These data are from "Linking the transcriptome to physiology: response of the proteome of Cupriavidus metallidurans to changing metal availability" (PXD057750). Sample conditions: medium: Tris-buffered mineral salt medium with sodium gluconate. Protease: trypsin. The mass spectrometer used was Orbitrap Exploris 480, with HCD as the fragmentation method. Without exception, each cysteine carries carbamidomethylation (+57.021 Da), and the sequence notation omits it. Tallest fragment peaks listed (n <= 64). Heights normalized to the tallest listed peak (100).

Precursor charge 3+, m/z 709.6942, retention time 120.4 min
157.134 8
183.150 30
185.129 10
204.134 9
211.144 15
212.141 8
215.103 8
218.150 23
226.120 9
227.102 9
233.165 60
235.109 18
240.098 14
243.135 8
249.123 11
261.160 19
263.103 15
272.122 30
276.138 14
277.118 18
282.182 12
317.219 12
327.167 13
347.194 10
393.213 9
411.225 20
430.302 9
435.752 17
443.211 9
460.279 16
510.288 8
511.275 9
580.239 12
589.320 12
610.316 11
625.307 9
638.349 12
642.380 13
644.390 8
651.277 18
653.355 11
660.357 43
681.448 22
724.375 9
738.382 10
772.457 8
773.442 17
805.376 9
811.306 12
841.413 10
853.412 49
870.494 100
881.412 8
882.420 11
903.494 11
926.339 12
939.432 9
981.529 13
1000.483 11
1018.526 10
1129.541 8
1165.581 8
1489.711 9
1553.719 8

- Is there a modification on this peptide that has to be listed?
  Yes, modified as follows: oxidation on M1.

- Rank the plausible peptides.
  1. M(+15.99)KTTFLDFEQPIAELEAK: very high, 99%

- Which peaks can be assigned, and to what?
  218.15 -> y2, 347.19 -> y3, 460.28 -> y4, 589.32 -> y5, 660.36 -> y6, 773.44 -> y7, 870.49 -> y8, 435.75 -> y8++, 276.14 -> b2, 625.31 -> b5, 738.38 -> b6, 853.41 -> b7, 1000.48 -> b8, 981.53 -> y9-NH3, 212.14 -> b2-CH4SO, 282.18 -> int PIA, 411.23 -> int PIAE, 653.36 -> int PIAELE
Probably co-isolated: FLADKPSGM(+15.99)FDMQDVLGLK/3 at m/z 710.02, with 261.16 -> b2, 317.22 -> y3, 430.30 -> y4, 772.46 -> y7, 903.49 -> y8, 1018.53 -> y9